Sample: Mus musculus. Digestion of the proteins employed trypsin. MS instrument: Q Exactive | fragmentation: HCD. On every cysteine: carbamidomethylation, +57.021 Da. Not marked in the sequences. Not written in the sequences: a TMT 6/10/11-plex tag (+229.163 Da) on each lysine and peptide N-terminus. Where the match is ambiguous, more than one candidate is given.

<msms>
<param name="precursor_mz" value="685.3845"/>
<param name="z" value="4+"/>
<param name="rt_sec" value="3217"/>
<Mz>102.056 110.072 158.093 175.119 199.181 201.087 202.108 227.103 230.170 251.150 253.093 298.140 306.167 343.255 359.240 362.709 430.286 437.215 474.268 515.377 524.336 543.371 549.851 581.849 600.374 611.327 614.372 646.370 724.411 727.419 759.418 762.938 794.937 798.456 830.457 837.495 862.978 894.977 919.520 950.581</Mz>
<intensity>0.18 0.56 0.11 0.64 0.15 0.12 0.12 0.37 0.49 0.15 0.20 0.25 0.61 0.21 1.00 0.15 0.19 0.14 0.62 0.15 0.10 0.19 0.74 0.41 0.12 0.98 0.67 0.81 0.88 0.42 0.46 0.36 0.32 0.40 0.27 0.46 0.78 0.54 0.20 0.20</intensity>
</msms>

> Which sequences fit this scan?
LSIM(+15.99)KDEPEAAELILHDALR (near certain, 99%)

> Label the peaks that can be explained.
175.119 = y1, 359.240 = y3, 474.268 = y4, 611.327 = y5, 306.167 = y5 2+, 724.411 = y6, 362.709 = y6 2+, 837.495 = y7, 950.581 = y8, 343.255 = b1, 430.286 = b2, 543.371 = b3, 524.336 = b5 2+, 581.849 = b6 2+, 646.370 = b7 2+, 759.418 = b9 2+, 794.937 = b10 2+, 830.457 = b11 2+, 894.977 = b12 2+, 158.093 = y1-NH3, 515.377 = a3, 201.087 = int EA, 227.103 = int EP, 251.150 = int LH, 253.093 = int HD, 298.140 = int PEA, 437.215 = int LHDA, 102.056 = imm E, 110.072 = imm H, 230.170 = whole tag

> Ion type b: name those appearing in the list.
b1, b2, b3, b5, b6, b7, b9, b10, b11 and b12.

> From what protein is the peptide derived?
Tetratricopeptide repeat protein 19, mitochondrial (Ttc19, Q8CC21), residues 96 to 115.

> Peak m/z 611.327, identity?
m/z 611.327, ion y5, the last 5 residues (HDALR), charge 1+.

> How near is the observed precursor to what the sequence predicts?
Expected m/z 685.3845; deviation 0.0 ppm.